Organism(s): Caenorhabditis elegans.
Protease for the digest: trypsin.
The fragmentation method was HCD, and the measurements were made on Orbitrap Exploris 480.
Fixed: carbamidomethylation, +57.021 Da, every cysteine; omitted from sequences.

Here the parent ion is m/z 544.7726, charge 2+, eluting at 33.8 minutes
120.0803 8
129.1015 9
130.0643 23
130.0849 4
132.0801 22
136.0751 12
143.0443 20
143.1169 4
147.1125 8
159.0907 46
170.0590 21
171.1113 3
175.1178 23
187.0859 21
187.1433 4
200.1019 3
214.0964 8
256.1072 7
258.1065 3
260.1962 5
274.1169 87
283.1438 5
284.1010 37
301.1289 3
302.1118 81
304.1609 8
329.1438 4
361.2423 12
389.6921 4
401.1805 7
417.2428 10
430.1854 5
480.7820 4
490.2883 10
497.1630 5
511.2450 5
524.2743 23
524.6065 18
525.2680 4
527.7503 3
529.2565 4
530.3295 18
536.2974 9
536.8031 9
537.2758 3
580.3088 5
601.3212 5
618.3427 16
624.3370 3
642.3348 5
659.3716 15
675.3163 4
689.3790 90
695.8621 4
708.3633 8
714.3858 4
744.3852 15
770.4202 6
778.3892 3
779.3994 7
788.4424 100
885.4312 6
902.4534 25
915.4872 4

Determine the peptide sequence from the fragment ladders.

The precursor appears at m/z 544.7726 with charge 2+; its neutral mass is 1087.531 Da.

In the y series, reading runs from the C-terminus and begins at water plus a proton (19.018):
y1 175.1178: +156.1000 = R
y2 304.1609: +129.0431 = E
y3 417.2428: +113.0819 = L/I
y4 530.3295: +113.0867 = L/I
y5 659.3716: +129.0421 = E
y7 902.4534: +243.0818 = a mass that would fit D + Q, or E + N, or G + W
The whole peptide (MH+) lies 186.08 above the last y ion, matching W

Combined: W<gap 243.0818>ELLER. These steps give only the mass of each gap. L is written for L/I.

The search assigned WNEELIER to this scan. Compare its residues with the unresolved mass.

NE accounts for the 243.0818 gap (calc. 243.086).
The peptide's calculated mass is 1087.530 Da.

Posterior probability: 0.99
Marked peaks:
| m/z | ion |
|---|---|
| 175.1178 | y1 |
| 304.1609 | y2 |
| 417.2428 | y3 |
| 530.3295 | y4 |
| 659.3716 | y5 |
| 902.4534 | y7 |
| 301.1289 | b2 |
| 885.4312 | y7-NH3 |
| 284.1010 | b2-NH3 |
| 159.0907 | immonium W |